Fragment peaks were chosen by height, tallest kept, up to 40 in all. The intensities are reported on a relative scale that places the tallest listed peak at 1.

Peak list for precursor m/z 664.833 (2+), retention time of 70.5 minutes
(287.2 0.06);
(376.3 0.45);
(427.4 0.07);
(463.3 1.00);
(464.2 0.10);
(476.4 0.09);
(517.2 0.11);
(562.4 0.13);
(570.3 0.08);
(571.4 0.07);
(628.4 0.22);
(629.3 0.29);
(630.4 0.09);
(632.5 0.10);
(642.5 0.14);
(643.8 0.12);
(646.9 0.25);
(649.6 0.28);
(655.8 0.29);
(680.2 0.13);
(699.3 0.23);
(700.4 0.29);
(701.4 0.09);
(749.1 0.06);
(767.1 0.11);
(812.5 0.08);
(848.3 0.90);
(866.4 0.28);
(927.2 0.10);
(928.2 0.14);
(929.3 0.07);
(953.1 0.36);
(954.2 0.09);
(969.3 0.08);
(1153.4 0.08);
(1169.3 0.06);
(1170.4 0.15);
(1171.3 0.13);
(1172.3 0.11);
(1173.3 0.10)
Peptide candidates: {"[Acetyl]-MEVDYSVSK[TMT6plex]": "99%"}
Modifications: acetylation on the N-terminus and a TMT 6/10/11-plex tag on K9
Molecular formula: C55[13C]4H94N11[15N]O20S
Taxon: Homo sapiens
Measured neutral mass: 1327.651 Da
Order not shown by the fragments: M1-D4
Fragment ions:
(287.2 0.06) = none;
(376.3 0.45) = y1;
(427.4 0.07) = none;
(463.3 1.00) = y2;
(464.2 0.10) = y2 M+1;
(476.4 0.09) = none;
(517.2 0.11) = b4;
(562.4 0.13) = y3;
(570.3 0.08) = none;
(571.4 0.07) = none;
(628.4 0.22) = none;
(629.3 0.29) = none;
(630.4 0.09) = none;
(632.5 0.10) = none;
(642.5 0.14) = none;
(643.8 0.12) = none;
(646.9 0.25) = none;
(649.6 0.28) = none;
(655.8 0.29) = parent-H2O^2+;
(680.2 0.13) = b5;
(699.3 0.23) = none;
(700.4 0.29) = none;
(701.4 0.09) = none;
(749.1 0.06) = b6-H2O;
(767.1 0.11) = none;
(812.5 0.08) = y5;
(848.3 0.90) = b7-H2O;
(866.4 0.28) = b7;
(927.2 0.10) = none;
(928.2 0.14) = none;
(929.3 0.07) = none;
(953.1 0.36) = none;
(954.2 0.09) = none;
(969.3 0.08) = none;
(1153.4 0.08) = none;
(1169.3 0.06) = none;
(1170.4 0.15) = none;
(1171.3 0.13) = none;
(1172.3 0.11) = none;
(1173.3 0.10) = none

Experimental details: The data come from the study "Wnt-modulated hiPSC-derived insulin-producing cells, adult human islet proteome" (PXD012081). Taxon: Homo sapiens. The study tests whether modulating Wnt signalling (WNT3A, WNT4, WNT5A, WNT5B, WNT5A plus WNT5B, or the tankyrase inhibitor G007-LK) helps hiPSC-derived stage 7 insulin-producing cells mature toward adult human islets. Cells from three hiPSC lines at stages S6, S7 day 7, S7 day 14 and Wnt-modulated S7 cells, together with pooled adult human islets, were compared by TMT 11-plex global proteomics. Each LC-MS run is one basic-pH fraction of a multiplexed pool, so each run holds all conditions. Conditions of this sample: run type: fraction series; material: hiPSC-derived pancreatic endocrine cells and adult pancreatic islets (mixed in TMT pool); extract: basic pH reversed-phase peptide fraction. The protein sample was treated with trypsin for digestion. Setup: Orbitrap Fusion, CID. Fragment tolerance: 0.5 m/z.